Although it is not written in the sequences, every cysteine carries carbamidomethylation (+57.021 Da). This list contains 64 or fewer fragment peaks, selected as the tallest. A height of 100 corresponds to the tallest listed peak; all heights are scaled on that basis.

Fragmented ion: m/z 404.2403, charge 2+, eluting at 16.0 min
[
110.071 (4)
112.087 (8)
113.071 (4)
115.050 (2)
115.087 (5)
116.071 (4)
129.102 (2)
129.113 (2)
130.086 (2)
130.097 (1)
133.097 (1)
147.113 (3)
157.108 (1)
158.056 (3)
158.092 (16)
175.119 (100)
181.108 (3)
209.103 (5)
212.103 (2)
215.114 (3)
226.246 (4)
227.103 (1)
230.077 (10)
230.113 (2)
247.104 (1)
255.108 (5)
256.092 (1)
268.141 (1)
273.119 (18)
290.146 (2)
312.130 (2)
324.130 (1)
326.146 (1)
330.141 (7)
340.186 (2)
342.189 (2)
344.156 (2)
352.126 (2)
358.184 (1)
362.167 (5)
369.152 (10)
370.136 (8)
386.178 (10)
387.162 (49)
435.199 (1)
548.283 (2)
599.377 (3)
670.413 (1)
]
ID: HAPELLK, 90%
Molecular formula: C37H62N10O10; Monoisotopic mass: 806.4650 Da; Matched intensity: 8%; Backbone bonds with an ion: 5 of 6; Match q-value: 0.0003; Protein match: Microtubule-associated protein tau (MAPT, P10636); Protein positions: 183-189
Assignments: 110.071 immonium H; 129.102 y(1)-H2O; 130.086 y(1)-NH3; 147.113 y(1); 181.108 a(2); 209.103 b(2); 435.199 b(4); 548.283 b(5); 599.377 y(5); 670.413 y(6)

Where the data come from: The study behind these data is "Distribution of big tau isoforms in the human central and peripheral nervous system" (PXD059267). The biological source of the sample is Homo sapiens. Tissue homogenates; tau immunoprecipitated with antibody cocktail, reduced/alkylated, on-bead trypsin digestion, HLB desalting; nanoLC C18 (HSS T3) 55 min gradient on Orbitrap Exploris 480, positive mode DDA with HCD. Conditions of this sample: material: spinal cord. Proteins were digested with trypsin. These are HCD spectra acquired on Orbitrap Exploris 480.